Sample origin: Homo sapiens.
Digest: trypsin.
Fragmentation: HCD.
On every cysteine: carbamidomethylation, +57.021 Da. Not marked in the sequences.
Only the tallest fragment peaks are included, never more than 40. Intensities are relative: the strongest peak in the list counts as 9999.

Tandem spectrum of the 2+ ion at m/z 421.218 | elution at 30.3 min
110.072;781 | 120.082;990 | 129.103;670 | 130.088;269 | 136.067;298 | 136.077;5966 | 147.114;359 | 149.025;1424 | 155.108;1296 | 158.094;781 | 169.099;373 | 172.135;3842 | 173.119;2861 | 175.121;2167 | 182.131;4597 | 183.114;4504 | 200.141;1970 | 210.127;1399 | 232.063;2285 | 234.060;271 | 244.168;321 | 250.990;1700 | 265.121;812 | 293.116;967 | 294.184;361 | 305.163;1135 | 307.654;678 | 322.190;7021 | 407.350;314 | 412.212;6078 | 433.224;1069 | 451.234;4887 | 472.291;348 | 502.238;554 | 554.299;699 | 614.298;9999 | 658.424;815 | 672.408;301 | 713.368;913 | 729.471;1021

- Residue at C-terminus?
  R = arginine.

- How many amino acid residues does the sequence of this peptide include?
  Residue count: 6.

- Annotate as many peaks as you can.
  y1 at 175.121; y2 at 322.190; y3 at 451.234; y4 at 614.298; y4^2 at 307.654; y5 at 713.368; y1-NH3 at 158.094; y2-NH3 at 305.163; y3-H2O at 433.224; b2-H2O at 210.127; b4-H2O at 502.238; a2 at 200.141; prec-H2O^2 at 412.212; internal YE-CO at 265.121; internal YE at 293.116; imm. F at 120.082; imm. Y at 136.077

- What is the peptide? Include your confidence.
  QVYEFR
Est. probability: 99%